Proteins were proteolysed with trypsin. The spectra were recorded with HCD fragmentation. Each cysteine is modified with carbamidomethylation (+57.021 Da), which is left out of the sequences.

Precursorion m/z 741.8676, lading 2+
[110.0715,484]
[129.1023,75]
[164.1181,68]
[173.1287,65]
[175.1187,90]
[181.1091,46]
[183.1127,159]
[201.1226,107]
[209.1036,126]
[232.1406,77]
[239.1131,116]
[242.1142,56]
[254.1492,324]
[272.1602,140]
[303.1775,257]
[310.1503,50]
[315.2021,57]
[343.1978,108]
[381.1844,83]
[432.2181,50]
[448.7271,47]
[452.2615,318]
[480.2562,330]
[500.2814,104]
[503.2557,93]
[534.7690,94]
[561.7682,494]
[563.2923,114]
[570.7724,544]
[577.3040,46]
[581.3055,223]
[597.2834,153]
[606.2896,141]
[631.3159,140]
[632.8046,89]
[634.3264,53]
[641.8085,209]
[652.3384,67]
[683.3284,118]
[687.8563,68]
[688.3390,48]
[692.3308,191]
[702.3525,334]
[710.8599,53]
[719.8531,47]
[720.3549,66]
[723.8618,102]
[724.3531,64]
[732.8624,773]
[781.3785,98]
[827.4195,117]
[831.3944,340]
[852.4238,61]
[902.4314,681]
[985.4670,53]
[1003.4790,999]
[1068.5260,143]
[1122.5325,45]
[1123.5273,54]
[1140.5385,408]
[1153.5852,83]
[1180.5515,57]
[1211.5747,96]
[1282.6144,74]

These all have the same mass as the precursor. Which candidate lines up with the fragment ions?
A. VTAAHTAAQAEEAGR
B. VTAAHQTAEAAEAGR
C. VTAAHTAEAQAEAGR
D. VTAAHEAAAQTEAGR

VTAAHTAEAQAEAGR, option C. Tally of matched b and y ions: 21 for A, 18 for B, 26 for C and 17 for D.

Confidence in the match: very strong
Annotated peaks: y1 at 175.1187; y2 at 232.1406; y3 at 303.1775; y4 at 432.2181; y5 at 503.2557; y6 at 631.3159; y7 at 702.3525; y8 at 831.3944; y9 at 902.4314; y10 at 1003.4790; y11 at 1140.5385; y11++ at 570.7724; y12 at 1211.5747; y12++ at 606.2896; y13 at 1282.6144; y13++ at 641.8085; y14++ at 692.3308; b2 at 201.1226; b3 at 272.1602; b4 at 343.1978; b5 at 480.2562; b6 at 581.3055; b7 at 652.3384; b8 at 781.3785; b9 at 852.4238; b12 at 1180.5515; y10-H2O at 985.4670; y11-H2O at 1122.5325; y11-H2O++ at 561.7682; y12-H2O++ at 597.2834; y13-H2O++ at 632.8046; y14-H2O++ at 683.3284; b2-H2O at 183.1127; b3-H2O at 254.1492; b6-H2O at 563.2923; b7-H2O at 634.3264; a2 at 173.1287; a4 at 315.2021; a5 at 452.2615; prec-H2O++ at 732.8624; internal-AH-CO at 181.1091; internal-AH at 209.1036; internal-HT at 239.1131; internal-AHT at 310.1503; internal-TAAH at 381.1844; imm(H) at 110.0715; y11-H2O iso1 at 1123.5273